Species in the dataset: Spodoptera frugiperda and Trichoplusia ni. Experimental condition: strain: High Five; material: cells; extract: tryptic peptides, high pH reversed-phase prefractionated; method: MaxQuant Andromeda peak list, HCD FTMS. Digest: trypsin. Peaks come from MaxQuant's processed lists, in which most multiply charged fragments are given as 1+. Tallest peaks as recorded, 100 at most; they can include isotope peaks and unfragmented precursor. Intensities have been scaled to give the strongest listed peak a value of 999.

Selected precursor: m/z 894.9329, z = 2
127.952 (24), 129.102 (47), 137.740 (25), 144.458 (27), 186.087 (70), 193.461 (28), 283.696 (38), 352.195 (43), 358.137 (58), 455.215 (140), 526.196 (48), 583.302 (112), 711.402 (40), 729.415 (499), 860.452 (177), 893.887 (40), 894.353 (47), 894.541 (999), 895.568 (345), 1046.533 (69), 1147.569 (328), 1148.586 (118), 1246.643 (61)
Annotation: 129.10 (y1-H2O), 186.09 (b2), 358.14 (internal-QDN), 455.22 (internal-PLED), 711.40 (y6-H2O), 729.42 (y6), 860.45 (y7), 1046.53 (y8), 1147.57 (y9), 1246.64 (y10)
Best hit: GQDNQVTWMPLEDKK
Posterior probability: 90%
Theoretical neutral mass: 1787.8512 Da; Mass error: +0.0 ppm; Backbone bonds with an ion: 6 of 14; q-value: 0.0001; Species: Trichoplusia ni; Neutral mass: 1787.851 Da; Order not shown by the fragments: G1-Q2, D3-Q5, P10-K15